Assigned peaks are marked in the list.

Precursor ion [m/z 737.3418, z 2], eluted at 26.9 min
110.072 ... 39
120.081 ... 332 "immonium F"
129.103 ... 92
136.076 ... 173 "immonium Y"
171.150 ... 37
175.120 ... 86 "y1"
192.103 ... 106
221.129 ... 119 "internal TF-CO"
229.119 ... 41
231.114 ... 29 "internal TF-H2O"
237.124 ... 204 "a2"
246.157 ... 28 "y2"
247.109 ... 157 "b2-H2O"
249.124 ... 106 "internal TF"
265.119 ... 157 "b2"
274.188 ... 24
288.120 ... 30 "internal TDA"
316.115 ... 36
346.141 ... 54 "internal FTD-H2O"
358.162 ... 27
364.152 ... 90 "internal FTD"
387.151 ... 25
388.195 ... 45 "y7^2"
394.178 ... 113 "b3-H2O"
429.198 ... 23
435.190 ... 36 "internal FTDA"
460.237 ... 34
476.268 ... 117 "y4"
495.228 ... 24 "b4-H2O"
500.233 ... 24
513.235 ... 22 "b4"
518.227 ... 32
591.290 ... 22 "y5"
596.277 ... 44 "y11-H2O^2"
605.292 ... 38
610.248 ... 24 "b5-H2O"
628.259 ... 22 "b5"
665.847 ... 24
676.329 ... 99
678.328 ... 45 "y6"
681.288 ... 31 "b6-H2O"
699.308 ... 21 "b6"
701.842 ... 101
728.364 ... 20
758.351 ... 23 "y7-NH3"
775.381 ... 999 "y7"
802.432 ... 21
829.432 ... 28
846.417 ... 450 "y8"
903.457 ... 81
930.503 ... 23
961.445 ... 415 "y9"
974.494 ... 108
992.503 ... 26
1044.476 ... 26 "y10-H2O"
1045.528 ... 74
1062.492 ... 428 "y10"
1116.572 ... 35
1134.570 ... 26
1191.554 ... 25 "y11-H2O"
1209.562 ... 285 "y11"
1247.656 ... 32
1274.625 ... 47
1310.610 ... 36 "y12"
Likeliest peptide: YTFTDAPSDMVAR (0.99)
Monoisotopic mass: 1472.6606 Da
Bonds covered: 11 of 12
From protein: Aminotransferase (DVU_0392, Q72F23)
Species: Nitratidesulfovibrio vulgaris
Measured neutral mass: 1472.669 Da
Order not fixed by the main ion series: M10-V11

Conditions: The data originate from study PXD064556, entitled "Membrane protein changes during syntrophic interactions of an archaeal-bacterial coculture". Species in the dataset: Nitratidesulfovibrio vulgaris str. Hildenborough and Methanococcus maripaludis S2. Sample details: material: whole cells; medium: CCMA medium, anaerobic, 37 °C; time: stationary phase. The proteins underwent trypsin digestion. Precursors were fragmented using HCD; instrument: Orbitrap Exploris 480.